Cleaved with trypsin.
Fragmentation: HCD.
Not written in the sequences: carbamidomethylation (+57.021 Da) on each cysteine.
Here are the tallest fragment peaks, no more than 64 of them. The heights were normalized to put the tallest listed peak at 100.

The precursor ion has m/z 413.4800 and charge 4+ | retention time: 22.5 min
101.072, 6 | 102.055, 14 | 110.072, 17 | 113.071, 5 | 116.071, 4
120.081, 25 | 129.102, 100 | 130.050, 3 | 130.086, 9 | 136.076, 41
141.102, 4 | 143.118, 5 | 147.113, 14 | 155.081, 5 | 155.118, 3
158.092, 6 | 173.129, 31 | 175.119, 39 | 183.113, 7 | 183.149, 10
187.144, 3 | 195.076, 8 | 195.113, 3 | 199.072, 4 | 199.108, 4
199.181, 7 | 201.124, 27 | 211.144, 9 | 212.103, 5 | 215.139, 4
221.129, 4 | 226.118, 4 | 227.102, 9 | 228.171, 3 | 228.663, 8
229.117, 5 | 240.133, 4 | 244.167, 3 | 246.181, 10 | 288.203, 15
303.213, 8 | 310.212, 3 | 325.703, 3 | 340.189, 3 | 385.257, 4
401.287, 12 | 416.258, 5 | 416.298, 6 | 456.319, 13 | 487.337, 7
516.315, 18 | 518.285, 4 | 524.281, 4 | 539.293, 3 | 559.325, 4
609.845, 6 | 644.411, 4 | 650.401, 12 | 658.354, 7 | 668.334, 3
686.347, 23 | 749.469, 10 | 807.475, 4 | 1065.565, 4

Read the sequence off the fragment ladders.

The 4+ precursor ion, m/z 413.4800, has neutral mass 1649.891 Da.

In the y series, reading runs from the C-terminus and begins at water plus a proton (19.018):
y1 175.119: +156.101 = R
y2 288.203: +113.084 = L/I
y3 401.287: +113.084 = L/I
y4 516.315: +115.028 = D
y5 644.411: +128.096 = K
y6 807.475: +163.064 = Y
y8 1065.565: +258.090 = a gap consistent with E + E
Final y -> MH+: 585.33 = an open gap

Sequence with mass gaps: <585.33><258.090>YKDLLR. Leu and Ile weigh the same, so both are written L.

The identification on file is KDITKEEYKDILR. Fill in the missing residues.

585.33 Da is KDITK, whose residues add up to 585.349.
258.090 Da is EE, whose residues add up to 258.085.
Its calculated mass is 1649.899 Da, and the precursor gives 1649.891.

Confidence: probable, 90%
Ions assigned:
m/z 175.119: y1
m/z 288.203: y2
m/z 401.287: y3
m/z 516.315: y4
m/z 644.411: y5
m/z 807.475: y6
m/z 1065.565: y8
m/z 158.092: y1-NH3
m/z 524.281: y8-H2O²⁺
m/z 226.118: b2-H2O
m/z 227.102: b2-NH3
m/z 340.189: b3-NH3
m/z 102.055: imm(E)
m/z 136.076: imm(Y)